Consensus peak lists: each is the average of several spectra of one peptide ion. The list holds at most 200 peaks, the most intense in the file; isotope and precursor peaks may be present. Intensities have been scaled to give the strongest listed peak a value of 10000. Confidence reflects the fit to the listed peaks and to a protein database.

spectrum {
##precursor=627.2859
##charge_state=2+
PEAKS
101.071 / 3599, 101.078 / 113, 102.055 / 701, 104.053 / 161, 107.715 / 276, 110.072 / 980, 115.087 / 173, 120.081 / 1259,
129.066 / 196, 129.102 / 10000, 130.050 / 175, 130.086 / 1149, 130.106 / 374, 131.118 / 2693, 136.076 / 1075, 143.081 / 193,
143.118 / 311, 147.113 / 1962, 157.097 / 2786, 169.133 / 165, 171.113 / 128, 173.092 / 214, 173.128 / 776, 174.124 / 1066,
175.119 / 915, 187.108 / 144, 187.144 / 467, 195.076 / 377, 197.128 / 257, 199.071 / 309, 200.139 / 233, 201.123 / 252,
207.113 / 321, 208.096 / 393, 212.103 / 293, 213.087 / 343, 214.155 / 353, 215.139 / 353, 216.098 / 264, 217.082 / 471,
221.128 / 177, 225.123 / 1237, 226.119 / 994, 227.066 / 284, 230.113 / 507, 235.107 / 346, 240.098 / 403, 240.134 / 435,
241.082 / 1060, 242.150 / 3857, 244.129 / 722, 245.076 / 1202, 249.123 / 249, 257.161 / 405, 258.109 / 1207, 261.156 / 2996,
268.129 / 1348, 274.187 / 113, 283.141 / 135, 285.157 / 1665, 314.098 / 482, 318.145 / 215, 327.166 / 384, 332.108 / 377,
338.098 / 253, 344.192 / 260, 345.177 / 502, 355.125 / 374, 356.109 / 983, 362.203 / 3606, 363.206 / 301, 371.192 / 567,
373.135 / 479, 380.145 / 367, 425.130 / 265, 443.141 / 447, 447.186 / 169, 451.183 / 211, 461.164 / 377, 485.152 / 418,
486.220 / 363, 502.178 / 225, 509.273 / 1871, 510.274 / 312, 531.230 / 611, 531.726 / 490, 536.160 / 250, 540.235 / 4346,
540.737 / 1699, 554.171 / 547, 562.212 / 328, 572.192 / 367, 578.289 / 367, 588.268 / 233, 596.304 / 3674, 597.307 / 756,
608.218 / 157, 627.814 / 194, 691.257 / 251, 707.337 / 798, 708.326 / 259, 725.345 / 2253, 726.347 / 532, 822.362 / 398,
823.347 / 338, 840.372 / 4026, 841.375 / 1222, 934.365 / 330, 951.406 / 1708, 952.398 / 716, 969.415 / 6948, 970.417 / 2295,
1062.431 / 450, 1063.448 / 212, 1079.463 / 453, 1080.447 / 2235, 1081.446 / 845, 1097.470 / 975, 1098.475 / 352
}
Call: [Carbamyl]-LQEDESFTNK
Estimated confidence: high
Close rivals: none close
Formula: C52H80N14O22 | Calculated monoisotopic mass: 1252.5572 Da | Explained intensity: 73% | Bonds covered: 9 of 9 | Protein: Cysteine synthase A (cysK, P0ABK5) | Protein positions: 284-293 | Protein's organism: Escherichia coli
Assignments: Q immonium 101.071 | E immonium 102.055 | F immonium 120.081 | a1 129.102 | y1-NH3 130.086 | a1 isotope 130.106 | y1 147.113 | b1 157.097 | int(ES-H2O) 199.071 | int(SF-CO) 207.113 | int(TN) 216.098 | int(ES) 217.082 | int(FT-CO) 221.128 | int(ED-H2O) 227.066 | int(QE-CO) 230.113 | int(SF) 235.107 | int(QE-H2O) 240.098 | y2-NH3 244.129 | int(ED) 245.076 | int(FT) 249.123 | a2 257.161 | int(QE) 258.109 | y2 261.156 | b2-NH3 268.129 | b2 285.157 | int(DES-H2O) 314.098 | int(DES) 332.108 | y3-H2O 344.192 | y3-NH3 345.177 | int(QED-H2O) 355.125 | y3 362.203 | y3 isotope 363.206 | int(QED) 373.135 | int(QEDE) 502.178 | y4 509.273 | y4 isotope 510.274 | y9-H2O++ 540.235 | y9-H2O++ isotope 540.737 | y5-H2O 578.289 | y5 596.304 | y5 isotope 597.307 | y6-H2O 707.337 | y6-NH3 708.326 | y6 725.345 | y6 isotope 726.347 | y7-H2O 822.362 | y7-NH3 823.347 | y7 840.372 | y7 isotope 841.375 | y8-H2O 951.406 | y8-NH3 952.398 | y8 969.415 | y8 isotope 970.417 | y9-H2O 1079.463 | y9-NH3 1080.447 | y9-NH3 isotope 1081.446 | y9 1097.470 | y9 isotope 1098.475

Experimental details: The sample was sourced from Escherichia coli. The method of fragmentation was HCD.